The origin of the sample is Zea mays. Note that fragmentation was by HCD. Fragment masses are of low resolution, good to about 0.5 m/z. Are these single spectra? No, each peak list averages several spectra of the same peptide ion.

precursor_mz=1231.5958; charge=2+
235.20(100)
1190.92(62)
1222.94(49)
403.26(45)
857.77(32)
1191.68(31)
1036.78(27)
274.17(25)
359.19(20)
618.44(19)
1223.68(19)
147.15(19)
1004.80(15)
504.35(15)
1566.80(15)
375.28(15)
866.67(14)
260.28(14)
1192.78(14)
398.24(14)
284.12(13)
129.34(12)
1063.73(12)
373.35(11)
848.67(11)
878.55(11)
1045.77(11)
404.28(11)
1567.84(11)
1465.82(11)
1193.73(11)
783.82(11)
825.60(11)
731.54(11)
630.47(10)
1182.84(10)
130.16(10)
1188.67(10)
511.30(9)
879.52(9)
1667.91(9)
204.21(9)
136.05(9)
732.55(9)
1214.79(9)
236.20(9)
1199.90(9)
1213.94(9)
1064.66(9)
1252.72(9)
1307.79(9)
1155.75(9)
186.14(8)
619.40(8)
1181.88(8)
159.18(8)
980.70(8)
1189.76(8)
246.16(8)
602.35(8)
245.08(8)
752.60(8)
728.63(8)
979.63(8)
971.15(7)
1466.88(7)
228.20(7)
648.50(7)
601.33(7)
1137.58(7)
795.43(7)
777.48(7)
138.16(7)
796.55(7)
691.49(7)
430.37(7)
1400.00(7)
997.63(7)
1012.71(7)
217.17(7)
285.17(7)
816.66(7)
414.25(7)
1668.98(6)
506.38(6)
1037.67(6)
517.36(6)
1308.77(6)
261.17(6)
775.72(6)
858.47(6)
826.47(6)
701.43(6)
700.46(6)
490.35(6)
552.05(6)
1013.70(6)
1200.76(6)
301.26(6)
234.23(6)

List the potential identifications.
HPWNLM[Oxidation]TTSADEGQFLNMLIK (firm, 99%)

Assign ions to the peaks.
- y1, 147.15
- y2, 260.28
- y3, 373.35
- y4, 504.35
- y5, 618.44
- y6, 731.54
- y7, 878.55
- y9, 1063.73
- y11, 1307.79
- y13, 1465.82
- y15, 1667.91
- b2, 235.20
- b5, 648.50
- b6, 795.43
- b8, 997.63
- b12++, 700.46
- b15++, 866.67
- y5-NH3, 601.33
- y15-H2O++, 825.60
- y18-H2O++, 1012.71
- b2-H2O, 217.17
- b3-H2O, 403.26
- b4-H2O, 517.36
- b5-H2O, 630.47
- b6-H2O, 777.48
- b8-H2O, 979.63
- b10-H2O, 1137.58
- b18++ or y9-H2O, 1045.77
- y14 or b14-H2O, 1566.80
- p-H2O++, 1222.94
- immonium W, 159.18
- b3-H2O M+1, 404.28
- y5 M+1, 619.40
- y9 M+1, 1064.66
- y11 M+1, 1308.77
- y13 M+1, 1466.88
- y15 M+1, 1668.98

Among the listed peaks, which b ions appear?
b2, b5, b6, b8, b12 and b15.

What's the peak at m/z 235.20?
The identity of the m/z 235.20 peak is b2: the first 2 residues (HP), charge 1+.

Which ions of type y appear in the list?
y1, y2, y3, y4, y5, y6, y7, y9, y11, y13 and y15.